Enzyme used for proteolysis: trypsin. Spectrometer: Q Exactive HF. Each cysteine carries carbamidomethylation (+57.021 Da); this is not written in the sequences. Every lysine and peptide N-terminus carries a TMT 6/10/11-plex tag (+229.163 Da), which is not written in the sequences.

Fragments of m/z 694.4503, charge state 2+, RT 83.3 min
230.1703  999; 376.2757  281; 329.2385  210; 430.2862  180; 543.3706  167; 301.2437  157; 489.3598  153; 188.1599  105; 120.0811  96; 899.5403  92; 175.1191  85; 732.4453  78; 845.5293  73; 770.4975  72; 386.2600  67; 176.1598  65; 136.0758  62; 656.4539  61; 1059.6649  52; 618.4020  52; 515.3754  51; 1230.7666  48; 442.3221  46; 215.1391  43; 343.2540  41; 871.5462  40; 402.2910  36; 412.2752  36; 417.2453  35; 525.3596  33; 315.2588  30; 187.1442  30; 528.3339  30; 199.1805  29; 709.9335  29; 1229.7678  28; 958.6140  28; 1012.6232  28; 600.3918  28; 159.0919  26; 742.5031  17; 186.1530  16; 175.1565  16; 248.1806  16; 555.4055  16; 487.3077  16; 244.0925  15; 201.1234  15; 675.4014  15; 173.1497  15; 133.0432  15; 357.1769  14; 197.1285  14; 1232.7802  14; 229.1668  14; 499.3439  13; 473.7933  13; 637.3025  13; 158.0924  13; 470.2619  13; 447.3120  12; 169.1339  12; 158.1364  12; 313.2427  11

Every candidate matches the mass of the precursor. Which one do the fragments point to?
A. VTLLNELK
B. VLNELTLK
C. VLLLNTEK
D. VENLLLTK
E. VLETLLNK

VTLLNELK, choice A.

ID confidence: firm, 99%
Identified fragments:
- 230.1703: tag ion
- 376.2757: y1
- 329.2385: b1
- 430.2862: b2
- 543.3706: b3
- 301.2437: a1
- 489.3598: y2
- 899.5403: b6
- 732.4453: y4
- 845.5293: y5
- 770.4975: b5
- 656.4539: b4
- 1059.6649: y7
- 618.4020: y3
- 515.3754: a3
- 215.1391: internal TL
- 871.5462: a6
- 402.2910: a2
- 412.2752: b2-H2O
- 525.3596: b3-H2O
- 187.1442: internal TL-CO
- 958.6140: y6
- 1012.6232: b7
- 600.3918: y3-H2O
- 742.5031: a5
- 244.0925: internal NE
- 357.1769: internal LNE
- 197.1285: internal TL-H2O
- 470.2619: internal LLNE